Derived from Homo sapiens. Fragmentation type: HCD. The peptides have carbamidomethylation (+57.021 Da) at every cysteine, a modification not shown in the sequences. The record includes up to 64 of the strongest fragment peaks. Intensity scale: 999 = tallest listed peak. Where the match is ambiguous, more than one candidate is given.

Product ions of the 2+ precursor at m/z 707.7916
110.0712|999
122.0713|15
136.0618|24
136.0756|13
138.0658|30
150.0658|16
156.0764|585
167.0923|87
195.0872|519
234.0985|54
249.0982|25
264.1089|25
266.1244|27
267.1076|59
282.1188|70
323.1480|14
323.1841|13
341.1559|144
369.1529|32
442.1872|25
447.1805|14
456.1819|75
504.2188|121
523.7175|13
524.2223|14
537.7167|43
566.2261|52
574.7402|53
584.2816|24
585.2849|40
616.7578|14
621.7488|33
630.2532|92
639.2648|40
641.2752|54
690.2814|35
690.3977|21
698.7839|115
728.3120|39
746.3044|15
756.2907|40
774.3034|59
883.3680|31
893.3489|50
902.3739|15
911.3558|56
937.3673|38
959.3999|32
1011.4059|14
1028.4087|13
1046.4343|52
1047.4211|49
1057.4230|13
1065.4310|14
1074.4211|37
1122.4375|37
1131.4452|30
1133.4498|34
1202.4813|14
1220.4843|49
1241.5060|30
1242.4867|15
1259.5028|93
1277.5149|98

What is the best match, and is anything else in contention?
HGSSSGSSSHYGQH (99%)

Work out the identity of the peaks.
mz,ion
110.07,immonium H
136.08,immonium Y
138.07,y1-H2O
156.08,y1
167.09,a2
195.09,b2
264.11,b3-H2O
266.12,y2-H2O
267.11,y2-NH3
282.12,b3
323.15,y3-H2O
341.16,y3
369.15,b4
447.18,b10-H2O^2
456.18,b5
504.22,y4
523.72,y10^2
524.22,y10^2 iso1
537.72,b11^2
566.23,b12^2
621.75,b13-NH3^2
630.25,b13^2
639.26,y13^2
641.28,y5
698.78,parent-H2O^2
728.31,y6
746.30,a9
756.29,b9-H2O
774.30,b9
883.37,a10
893.35,b10-H2O
902.37,y8
911.36,b10
959.40,y9
1028.41,y10-H2O
1046.43,y10
1074.42,b11
1131.45,b12
1133.45,y11
1202.48,y12-H2O
1220.48,y12
1241.51,b13-H2O
1242.49,b13-NH3
1259.50,b13
1277.51,y13